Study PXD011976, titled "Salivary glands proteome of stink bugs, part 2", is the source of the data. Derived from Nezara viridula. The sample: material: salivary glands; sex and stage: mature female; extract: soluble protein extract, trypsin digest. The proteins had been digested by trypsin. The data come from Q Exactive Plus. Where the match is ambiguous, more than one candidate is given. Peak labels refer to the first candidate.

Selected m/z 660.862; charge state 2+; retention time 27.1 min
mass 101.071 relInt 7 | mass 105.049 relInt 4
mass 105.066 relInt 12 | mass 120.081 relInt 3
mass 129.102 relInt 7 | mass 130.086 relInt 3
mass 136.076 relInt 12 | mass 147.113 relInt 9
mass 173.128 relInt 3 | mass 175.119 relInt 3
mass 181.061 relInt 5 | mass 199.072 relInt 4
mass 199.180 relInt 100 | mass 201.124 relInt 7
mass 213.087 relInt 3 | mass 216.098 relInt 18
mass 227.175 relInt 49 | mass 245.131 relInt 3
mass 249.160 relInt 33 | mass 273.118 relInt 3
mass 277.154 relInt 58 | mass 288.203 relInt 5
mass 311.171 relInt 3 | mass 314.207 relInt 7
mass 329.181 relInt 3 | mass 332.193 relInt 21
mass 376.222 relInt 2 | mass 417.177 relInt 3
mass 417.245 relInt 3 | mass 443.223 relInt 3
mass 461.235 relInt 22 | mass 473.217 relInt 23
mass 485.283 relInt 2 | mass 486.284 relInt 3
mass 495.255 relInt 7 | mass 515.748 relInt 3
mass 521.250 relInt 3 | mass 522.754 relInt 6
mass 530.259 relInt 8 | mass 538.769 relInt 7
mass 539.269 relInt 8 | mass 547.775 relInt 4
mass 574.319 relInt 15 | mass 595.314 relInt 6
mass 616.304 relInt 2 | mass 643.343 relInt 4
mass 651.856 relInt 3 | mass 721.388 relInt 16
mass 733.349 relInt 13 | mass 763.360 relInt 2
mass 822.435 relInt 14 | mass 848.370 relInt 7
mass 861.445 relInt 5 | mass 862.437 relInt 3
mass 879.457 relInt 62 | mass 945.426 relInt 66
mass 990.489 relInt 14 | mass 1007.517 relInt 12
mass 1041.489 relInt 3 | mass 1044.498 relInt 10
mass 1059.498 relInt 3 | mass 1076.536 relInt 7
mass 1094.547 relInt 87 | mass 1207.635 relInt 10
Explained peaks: y1 147.113, y3 332.193, y4 461.235, y5 574.319, y6 721.388, y7 822.435, y8 879.457, y9 1007.517, y10 1094.547, y10++ 547.775, y11 1207.635, b2 227.175, b3 314.207, y1-H2O 129.102, y1-NH3 130.086, y4-H2O 443.223, y8-H2O 861.445, y8-NH3 862.437, y9-NH3 990.489, y9-H2O++ 495.255, y10-H2O 1076.536, y10-H2O++ 538.769, y10-NH3++ 539.269, y11-H2O++ 595.314, a2 199.180, precursor-H2O++ 651.856, int. LS-CO 173.128, int. LS 201.124, int. SQ 216.098, int. SQG 273.118, int. LSQ-H2O 311.171, int. LSQ 329.181, imm(Q) 101.071, imm(F) 120.081
Leading candidate: ILSQGTFIEGQK
Assignment confidence: near certain, 99%
Next best: none found
Modified residues: none
Monoisotopic mass: 1319.7085 Da
Cleavages seen: 10 of 11
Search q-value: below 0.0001
Protein: Ig-like domain-containing protein (NEZAVI_LOCUS4854, A0A9P0EFS7)
Neutral mass: 1319.709 Da
Residues the ladder does not order: G10-Q11
Another precursor seems to contribute: YLVPDSNDEIR, 2+, precursor 660.83. Ions: y1 175.119, b2 277.154, y2 288.203, b3 376.222, y3 417.245, y6 733.349, y7 848.370, y8 945.426, y9 1044.498